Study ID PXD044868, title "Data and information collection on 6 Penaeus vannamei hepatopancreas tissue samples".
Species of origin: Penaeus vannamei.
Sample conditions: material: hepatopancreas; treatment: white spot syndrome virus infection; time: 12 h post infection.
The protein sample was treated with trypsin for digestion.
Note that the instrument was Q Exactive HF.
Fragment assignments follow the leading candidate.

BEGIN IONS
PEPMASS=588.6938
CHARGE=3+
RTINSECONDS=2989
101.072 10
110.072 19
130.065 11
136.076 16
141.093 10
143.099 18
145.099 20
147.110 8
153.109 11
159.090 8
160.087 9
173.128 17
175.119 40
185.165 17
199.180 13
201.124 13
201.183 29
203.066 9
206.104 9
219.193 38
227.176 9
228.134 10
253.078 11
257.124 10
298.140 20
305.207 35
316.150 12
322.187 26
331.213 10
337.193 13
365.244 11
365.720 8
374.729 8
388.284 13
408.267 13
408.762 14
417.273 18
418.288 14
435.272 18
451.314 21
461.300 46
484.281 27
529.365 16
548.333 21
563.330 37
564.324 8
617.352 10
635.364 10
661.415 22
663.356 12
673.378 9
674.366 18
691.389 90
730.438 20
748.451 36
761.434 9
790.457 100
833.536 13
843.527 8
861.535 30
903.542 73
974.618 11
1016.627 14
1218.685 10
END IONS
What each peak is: 101.072: Q immonium, 173.128: int SL-CO, 175.119: y1, 199.180: int LL-CO, 201.124: int SL, 203.066: int DS, 227.176: int LL, 228.134: int VQ, 257.124: int QQ, 298.140: int DSL-H2O, 316.150: int DSL, 322.187: y2, 331.213: b3++, 365.720: b4-H2O++, 374.729: b4++, 435.272: y3, 529.365: b2-NH3, 548.333: int K[iTRAQ8plex]D, 563.330: y4, 617.352: int K[iTRAQ8plex]DS-H2O, 635.364: int K[iTRAQ8plex]DS, 661.415: b3, 674.366: y5-NH3, 691.389: y5, 730.438: b4-H2O, 748.451: b4, 790.457: y6, 833.536: a5, 843.527: b5-H2O, 861.535: b5, 903.542: y7, 974.618: b6, 1016.627: y8, 1218.685: y10
Likeliest peptide: LK[iTRAQ8plex]DSLLVQQLFR, 99%
Mass error: -0.9 ppm; Explained intensity: 61%; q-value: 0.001; Stretches of unproven order: L1-K2